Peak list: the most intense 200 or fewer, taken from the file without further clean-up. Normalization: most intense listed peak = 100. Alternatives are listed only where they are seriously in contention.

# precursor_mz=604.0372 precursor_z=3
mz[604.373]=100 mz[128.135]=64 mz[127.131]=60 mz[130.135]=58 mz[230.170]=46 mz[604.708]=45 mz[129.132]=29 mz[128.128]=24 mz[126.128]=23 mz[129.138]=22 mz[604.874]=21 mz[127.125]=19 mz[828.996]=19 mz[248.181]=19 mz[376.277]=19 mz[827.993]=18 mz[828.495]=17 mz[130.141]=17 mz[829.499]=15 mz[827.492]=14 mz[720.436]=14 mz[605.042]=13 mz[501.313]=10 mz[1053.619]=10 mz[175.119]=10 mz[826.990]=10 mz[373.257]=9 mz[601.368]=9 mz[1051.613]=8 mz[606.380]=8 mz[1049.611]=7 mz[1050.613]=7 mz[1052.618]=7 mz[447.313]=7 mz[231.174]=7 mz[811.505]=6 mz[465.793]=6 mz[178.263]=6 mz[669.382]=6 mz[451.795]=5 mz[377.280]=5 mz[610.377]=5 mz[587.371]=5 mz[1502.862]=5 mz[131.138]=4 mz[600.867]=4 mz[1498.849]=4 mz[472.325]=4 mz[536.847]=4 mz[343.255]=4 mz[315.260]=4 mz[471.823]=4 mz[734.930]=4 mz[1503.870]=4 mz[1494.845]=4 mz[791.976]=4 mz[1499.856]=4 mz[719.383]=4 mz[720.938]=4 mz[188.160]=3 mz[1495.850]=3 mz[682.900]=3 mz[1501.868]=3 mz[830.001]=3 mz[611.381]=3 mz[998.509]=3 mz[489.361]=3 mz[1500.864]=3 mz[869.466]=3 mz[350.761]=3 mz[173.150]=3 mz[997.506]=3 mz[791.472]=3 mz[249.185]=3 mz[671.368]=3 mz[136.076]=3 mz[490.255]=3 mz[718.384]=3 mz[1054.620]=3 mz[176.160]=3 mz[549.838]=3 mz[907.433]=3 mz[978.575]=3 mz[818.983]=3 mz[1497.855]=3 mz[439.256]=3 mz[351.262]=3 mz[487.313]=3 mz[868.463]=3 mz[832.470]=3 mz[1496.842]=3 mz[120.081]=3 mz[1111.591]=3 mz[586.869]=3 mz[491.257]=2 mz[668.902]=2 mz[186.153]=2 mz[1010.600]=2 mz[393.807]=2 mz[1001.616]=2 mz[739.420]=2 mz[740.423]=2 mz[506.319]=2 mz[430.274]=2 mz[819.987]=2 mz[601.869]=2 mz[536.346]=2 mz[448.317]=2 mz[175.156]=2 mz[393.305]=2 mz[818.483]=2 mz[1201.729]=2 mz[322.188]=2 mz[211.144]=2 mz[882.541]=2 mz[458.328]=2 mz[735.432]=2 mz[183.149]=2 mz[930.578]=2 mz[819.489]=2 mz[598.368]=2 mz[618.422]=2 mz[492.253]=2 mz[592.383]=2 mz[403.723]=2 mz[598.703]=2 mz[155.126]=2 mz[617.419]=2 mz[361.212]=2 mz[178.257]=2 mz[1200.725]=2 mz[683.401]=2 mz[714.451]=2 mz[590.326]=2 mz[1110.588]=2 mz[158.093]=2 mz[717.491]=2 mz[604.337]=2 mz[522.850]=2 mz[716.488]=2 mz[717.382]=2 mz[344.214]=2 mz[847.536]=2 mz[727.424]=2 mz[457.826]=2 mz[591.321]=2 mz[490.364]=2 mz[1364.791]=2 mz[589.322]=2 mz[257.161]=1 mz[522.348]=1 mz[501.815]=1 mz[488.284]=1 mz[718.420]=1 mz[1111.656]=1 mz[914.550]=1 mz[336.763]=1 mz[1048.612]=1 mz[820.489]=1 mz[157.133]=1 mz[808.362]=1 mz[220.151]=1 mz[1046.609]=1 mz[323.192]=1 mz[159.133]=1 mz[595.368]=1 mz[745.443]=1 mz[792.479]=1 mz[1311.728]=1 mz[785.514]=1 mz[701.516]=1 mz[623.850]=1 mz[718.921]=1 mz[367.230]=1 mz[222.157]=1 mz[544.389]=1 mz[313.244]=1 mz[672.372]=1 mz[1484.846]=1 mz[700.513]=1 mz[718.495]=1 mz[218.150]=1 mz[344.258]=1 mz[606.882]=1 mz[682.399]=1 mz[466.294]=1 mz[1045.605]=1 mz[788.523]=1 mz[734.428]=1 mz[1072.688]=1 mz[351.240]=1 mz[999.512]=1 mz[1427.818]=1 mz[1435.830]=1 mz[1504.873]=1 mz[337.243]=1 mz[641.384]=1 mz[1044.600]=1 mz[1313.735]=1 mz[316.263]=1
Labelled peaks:
376.277,y1
447.313,y2
610.377,y3
739.420,y4
868.463,y5
997.506,y6
1110.588,y7
734.428,y8++
343.255,b1
700.513,b2
350.761,b2++
471.823,b4++
536.346,b5++
1200.725,b6
600.867,b6++
682.399,b7++
361.212,y4-H2O++
490.255,y6-H2O++
315.260,a1
136.076,immonium Y
230.170,cleaved tag
126.128,reporter
127.125,reporter
127.131,reporter
128.128,reporter
128.135,reporter
129.132,reporter
129.138,reporter
130.135,reporter
130.141,reporter
131.138,reporter
231.174,cleaved tag M+1
316.263,a1 M+1
344.258,b1 M+1
351.262,b2++ M+1
377.280,y1 M+1
448.317,y2 M+1
472.325,b4++ M+1
611.381,y3 M+1
998.509,y6 M+1
999.512,y6 M+2
1201.729,b6 M+1
Ranking:
1) [TMT6plex]-IK[TMT6plex]IEEEYAK[TMT6plex] (0.99)
Modifications: a TMT 6/10/11-plex tag on the N-terminus, a TMT 6/10/11-plex tag on K2 and a TMT 6/10/11-plex tag on K9; Precursor error: +2.3 ppm; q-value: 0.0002; Observed mass: 1809.090 Da

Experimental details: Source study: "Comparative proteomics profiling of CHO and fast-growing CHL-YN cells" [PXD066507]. Material from Cricetulus griseus was analysed. Recorded for this sample: tmt channels: CHO-K1-IgG cells, CHL-YN-IgG cells, lung tissue (triplicates); fraction: 12. enzyme=trypsin. Instrument: Orbitrap Fusion Lumos; fragmentation: HCD.